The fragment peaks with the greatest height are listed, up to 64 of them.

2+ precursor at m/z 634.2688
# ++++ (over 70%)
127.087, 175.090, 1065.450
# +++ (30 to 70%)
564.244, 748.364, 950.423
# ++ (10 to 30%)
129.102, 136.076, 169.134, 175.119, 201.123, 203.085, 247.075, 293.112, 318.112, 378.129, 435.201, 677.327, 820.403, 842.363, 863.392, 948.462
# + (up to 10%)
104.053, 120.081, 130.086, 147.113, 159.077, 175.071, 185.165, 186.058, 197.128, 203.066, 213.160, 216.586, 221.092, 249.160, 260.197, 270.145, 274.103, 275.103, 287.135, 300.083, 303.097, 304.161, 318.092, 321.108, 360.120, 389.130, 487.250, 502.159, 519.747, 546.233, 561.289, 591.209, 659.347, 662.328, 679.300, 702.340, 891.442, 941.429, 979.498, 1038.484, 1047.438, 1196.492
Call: AMDSDAIEMER, probability 99%
Calculated monoisotopic mass: 1266.5220 Da; Precursor mass error: +0.8 ppm; Explained intensity: 56%; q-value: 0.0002; Observed mass: 1266.523 Da; Order taken from the database: none
Fragment assignments: 104.053 = imm(M) | 175.071 = DS-CO internal | 175.090 = a2 | 175.119 = y1 | 203.066 = DS internal | 203.085 = b2 | 247.075 = MD internal | 274.103 = SDA internal | 287.135 = y2-NH3 | 300.083 = DSD-H2O internal | 304.161 = y2 | 318.092 = DSD internal | 318.112 = b3 | 389.130 = DSDA internal | 435.201 = y3 | 502.159 = b5-H2O | 546.233 = y4-H2O | 564.244 = y4 | 591.209 = b6 | 677.327 = y5 | 748.364 = y6 | 863.392 = y7 | 950.423 = y8 | 1047.438 = y9-H2O | 1065.450 = y9 | 1196.492 = y10

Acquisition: Proteolysis: trypsin.